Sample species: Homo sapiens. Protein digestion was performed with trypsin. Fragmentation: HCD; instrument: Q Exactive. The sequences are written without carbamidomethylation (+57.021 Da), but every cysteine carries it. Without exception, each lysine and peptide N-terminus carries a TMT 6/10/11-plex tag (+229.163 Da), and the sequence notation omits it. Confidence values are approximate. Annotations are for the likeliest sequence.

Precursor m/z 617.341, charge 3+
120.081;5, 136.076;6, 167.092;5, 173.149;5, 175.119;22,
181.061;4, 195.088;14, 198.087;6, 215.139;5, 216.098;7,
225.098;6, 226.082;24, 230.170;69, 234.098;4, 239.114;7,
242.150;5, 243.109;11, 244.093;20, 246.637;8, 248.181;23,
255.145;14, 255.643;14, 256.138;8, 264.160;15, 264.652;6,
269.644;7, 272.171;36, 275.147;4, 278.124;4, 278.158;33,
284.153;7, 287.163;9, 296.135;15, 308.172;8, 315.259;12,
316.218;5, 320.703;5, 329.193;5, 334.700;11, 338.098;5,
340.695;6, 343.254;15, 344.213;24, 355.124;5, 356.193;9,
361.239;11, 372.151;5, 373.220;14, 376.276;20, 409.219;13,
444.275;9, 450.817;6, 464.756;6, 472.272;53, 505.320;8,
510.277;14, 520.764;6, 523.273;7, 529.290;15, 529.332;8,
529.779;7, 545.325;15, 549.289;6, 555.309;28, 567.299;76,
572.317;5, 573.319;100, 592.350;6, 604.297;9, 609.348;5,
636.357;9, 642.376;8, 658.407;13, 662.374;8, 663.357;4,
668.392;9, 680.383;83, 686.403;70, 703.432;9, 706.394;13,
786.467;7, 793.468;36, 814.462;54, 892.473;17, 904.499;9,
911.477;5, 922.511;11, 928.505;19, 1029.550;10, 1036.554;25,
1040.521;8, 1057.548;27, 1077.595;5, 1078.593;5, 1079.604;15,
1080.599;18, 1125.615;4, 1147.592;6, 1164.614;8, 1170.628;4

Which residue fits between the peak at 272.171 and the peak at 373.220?
The match is threonine (T): gap 101.049, residue mass 101.048.

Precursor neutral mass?
Applying (m/z − 1.00728) × 3 yields 1849.001 Da.

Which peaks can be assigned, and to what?
internal GH-CO 167.092, y1 175.119, internal GH 195.088, internal TL 215.139, internal NE-CO 216.098, internal NE-H2O 226.082, tag ion 230.170, internal HT 239.114, internal LQ 242.150, internal QN 243.109, internal NE 244.093, y4-H2O²⁺ 246.637, y2-NH3 255.145, y4²⁺ 255.643, y2 272.171, y5-H2O²⁺ 275.147, internal GHT-H2O 278.124, y5²⁺ 284.153, internal GHT 296.135, internal LGH 308.172, a1 316.218, y6²⁺ 340.695, b1 344.213, y3-NH3 356.193, internal QNE 372.151, y3 373.220, internal LGHT 409.219, a2 444.275, b2 472.272, y4 510.277, a3 545.325, y5-H2O 549.289, b3-H2O 555.309, y5 567.299, b3 573.319, a4 658.407, y6-H2O 662.374, y6-NH3 663.357, b4-H2O 668.392, y6 680.383, b4 686.403, a5 786.467, y7 793.468, b5 814.462, y8-H2O 904.499, b6-NH3 911.477, y8 922.511, b6 928.505, a7 1029.550, y9 1036.554, b7-NH3 1040.521, b7 1057.548, y10-NH3 1147.592, y10 1164.614, b8 1170.628

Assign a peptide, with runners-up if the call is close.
{"NQTLQNEILGHTPR": 0.99}

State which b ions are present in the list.
b1, b2, b3, b4, b5, b6, b7 and b8.

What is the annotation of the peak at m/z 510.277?
At m/z 510.277: y4, corresponding to the last 4 residues (HTPR), charge 1+.

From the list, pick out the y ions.
y1, y2, y3, y4, y5, y6, y7, y8, y9 and y10.

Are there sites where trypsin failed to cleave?
Missed cleavages: none.